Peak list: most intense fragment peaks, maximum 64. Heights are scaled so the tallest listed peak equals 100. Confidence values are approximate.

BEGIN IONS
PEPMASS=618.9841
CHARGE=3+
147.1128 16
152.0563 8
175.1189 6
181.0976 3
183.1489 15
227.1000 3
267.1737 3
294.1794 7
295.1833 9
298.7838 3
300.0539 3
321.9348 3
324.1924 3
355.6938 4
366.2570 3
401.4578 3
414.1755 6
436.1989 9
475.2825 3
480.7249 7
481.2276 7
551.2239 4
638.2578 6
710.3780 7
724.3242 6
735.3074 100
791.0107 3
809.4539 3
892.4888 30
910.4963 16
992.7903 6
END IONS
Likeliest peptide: (+26.02)-IGRIEDVTPIPSDC(+57.02)TR, 0.75; other, 0.25
Neutral mass: 1853.930 Da
Peak assignments:
175.1189: y1 +R
436.1989: y3 +C(+57.02)T
551.2239: y4 +D
638.2578: y5 +S
735.3074: y6 +P
710.3780: b6
355.6938: b6 2+
809.4539: b7 +V
910.4963: b8 +T
892.4888: b8-H2O

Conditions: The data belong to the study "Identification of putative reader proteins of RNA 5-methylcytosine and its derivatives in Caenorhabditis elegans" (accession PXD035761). Sample origin: Caenorhabditis elegans. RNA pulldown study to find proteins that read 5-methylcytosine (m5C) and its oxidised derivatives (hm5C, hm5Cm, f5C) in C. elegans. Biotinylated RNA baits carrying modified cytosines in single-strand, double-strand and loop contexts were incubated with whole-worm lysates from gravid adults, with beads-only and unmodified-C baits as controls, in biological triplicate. Sample details: material: whole worm lysate, RNA bait pulldown; time: gravid adult; medium: NGM plates with E. coli HB101. Protease: trypsin. Instrument of acquisition: Q Exactive. Fragment m/z values are singly charged equivalents where a charge could be assigned, and as recorded otherwise.